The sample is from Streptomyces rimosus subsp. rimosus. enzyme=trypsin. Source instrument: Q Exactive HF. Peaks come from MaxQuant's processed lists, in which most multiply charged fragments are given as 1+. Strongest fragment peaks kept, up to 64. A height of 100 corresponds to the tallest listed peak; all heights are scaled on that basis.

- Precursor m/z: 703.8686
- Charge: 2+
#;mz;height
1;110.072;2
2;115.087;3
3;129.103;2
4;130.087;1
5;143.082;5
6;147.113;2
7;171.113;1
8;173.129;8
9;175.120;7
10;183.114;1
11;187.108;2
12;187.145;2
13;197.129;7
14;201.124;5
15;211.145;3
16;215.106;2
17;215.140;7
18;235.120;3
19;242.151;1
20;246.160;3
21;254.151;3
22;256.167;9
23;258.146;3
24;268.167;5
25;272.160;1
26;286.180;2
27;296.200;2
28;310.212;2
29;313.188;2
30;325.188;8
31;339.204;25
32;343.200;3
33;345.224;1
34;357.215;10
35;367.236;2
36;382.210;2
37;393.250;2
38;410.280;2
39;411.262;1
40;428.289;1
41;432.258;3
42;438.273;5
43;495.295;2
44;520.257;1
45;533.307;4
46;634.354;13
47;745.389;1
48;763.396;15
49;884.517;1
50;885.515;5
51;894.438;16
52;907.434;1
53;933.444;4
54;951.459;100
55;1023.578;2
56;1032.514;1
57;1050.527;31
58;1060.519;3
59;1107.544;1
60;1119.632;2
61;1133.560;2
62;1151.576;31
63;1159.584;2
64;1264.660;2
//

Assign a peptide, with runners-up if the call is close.
AAITVGMETTSVAR (secure)

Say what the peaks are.
* 175.120 = y1
* 246.160 = y2
* 345.224 = y3
* 432.258 = y4
* 533.307 = y5
* 634.354 = y6
* 763.396 = y7
* 894.438 = y8
* 951.459 = y9
* 1050.527 = y10
* 1151.576 = y11
* 1264.660 = y12
* 143.082 = b2
* 256.167 = b3
* 357.215 = b4
* 745.389 = y7-H2O
* 933.444 = y9-H2O
* 1032.514 = y10-H2O
* 1133.560 = y11-H2O
* 339.204 = b4-H2O
* 438.273 = b5-H2O
* 495.295 = b6-H2O
* 115.087 = a2
* 171.113 = int. VA
* 173.129 = int. TV-CO
* 183.114 = int. TV-H2O
* 187.108 = int. SV
* 187.145 = int. IT-CO
* 197.129 = int. IT-H2O
* 201.124 = int. TV
* 215.140 = int. IT
* 258.146 = int. TVG

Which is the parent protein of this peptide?
Cupin domain protein (SRIMR7_19410, A0ABY3Z7A2), residues 60 to 73.

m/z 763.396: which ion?
The m/z 763.396 peak is y7, meaning the last 7 residues (ETTSVAR), charge 1+.

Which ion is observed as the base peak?
The ion y9 accounts for m/z 951.459: the last 9 residues (GMETTSVAR), charge 1+.